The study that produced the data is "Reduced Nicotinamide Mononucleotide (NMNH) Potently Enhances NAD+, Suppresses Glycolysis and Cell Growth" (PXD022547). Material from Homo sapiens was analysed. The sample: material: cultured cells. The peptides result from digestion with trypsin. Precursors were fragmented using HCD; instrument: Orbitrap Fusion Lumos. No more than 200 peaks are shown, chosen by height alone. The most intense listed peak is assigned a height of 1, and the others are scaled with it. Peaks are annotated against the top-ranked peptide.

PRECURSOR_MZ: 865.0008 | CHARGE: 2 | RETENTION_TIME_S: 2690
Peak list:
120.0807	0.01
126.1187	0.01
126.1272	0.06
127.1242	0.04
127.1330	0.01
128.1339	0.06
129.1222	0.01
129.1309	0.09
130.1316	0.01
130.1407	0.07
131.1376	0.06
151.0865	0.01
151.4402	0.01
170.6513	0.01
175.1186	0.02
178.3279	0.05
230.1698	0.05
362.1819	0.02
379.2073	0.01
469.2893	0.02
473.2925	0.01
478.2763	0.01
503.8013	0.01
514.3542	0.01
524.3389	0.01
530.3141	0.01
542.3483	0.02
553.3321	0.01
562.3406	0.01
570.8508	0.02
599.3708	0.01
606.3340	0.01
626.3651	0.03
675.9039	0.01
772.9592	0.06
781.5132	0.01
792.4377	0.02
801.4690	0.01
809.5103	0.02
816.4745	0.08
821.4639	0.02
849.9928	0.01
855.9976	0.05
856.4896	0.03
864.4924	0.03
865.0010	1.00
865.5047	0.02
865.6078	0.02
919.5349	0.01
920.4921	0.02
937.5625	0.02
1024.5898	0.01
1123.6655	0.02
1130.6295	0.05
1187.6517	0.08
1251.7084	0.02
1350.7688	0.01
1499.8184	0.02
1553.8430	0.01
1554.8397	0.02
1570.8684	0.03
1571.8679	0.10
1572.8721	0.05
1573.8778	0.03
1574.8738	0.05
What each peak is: 175.1186 y1 +R | 379.2073 y3 +FG | 478.2763 y4 +V | 606.3340 y5 +Q | 792.4377 y7 +SV | 920.4921 y8 +Q | 1130.6295 y10 +PL | 1187.6517 y11 +G | 772.9592 y12++ +K[+229.1629] | 816.4745 y13++ +S | 542.3483 b3 +PSK[+229.1629] | 599.3708 b4 +G | 809.5103 b6 +PL | 937.5625 b7 +Q | 469.2893 b7++ | 1024.5898 b8 +S | 1123.6655 b9 +V | 562.3406 b9++ | 626.3651 b10++ +Q | 675.9039 b11++ +V | 362.1819 y3-NH3 | 524.3389 b3-H2O | 503.8013 b8-H2O++ | 553.3321 b9-H2O++ | 514.3542 a3 | 781.5132 a6 | 855.9976 parent-H2O++ | 865.0010 parent++ | 120.0807 Imm-F | 230.1698 tag ion | 126.1187 tag reporter | 126.1272 tag reporter | 127.1242 tag reporter | 127.1330 tag reporter | 128.1339 tag reporter | 129.1309 tag reporter | 130.1316 tag reporter | 130.1407 tag reporter | 131.1376 tag reporter | 865.5047 parent++ 13C
Interpretation: PSK[+229.1629]GPLQSVQVFGR [very high]
Modified residues: a TMT 6/10/11-plex tag on K3 | Elemental formula: C75[13C]4H130N21[15N]O21 | Mass error: -0.9 ppm | Share of listed intensity explained: 79% | Source protein: Small ribosomal subunit protein uS9 (RPS16, P62249) | Protein positions: 2-15 | Measured neutral mass: 1727.987 Da | Order not shown by the fragments: P5-L6, F12-G13